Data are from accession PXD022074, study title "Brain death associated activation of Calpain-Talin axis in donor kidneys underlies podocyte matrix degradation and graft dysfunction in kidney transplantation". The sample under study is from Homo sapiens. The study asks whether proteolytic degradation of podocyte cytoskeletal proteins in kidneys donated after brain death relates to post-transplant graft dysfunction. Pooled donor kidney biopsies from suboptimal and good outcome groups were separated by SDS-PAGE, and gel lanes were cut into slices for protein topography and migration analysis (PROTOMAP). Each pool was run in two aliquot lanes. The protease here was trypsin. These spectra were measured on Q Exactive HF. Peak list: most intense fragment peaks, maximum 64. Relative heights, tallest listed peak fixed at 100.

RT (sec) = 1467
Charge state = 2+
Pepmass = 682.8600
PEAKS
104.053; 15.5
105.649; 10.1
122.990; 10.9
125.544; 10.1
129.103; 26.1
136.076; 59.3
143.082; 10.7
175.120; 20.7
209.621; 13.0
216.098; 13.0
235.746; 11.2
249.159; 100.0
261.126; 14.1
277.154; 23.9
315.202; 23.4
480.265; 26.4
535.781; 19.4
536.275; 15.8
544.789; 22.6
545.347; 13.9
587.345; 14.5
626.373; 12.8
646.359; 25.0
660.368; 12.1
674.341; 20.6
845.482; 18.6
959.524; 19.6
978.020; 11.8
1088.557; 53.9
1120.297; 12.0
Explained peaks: y1 +R = 175.120 | y4 +KLE = 545.347 | y5 +D = 660.368 | y7 +GK = 845.482 | y8 +N = 959.524 | y8++ = 480.265 | y9 +E = 1088.557 | y9++ = 544.789 | b2 +YL = 277.154 | y9-H2O++ = 535.781 | y9-NH3++ = 536.275 | a2 = 249.159 | precursor-NH3++ = 674.341 | immonium Y = 136.076
Best hit: YLENGKDKLER (0.99)
Molecular formula: C59H97N17O20
Error: -3.0 ppm
Share of listed intensity explained: 65%
Precursor neutral mass: 1363.705 Da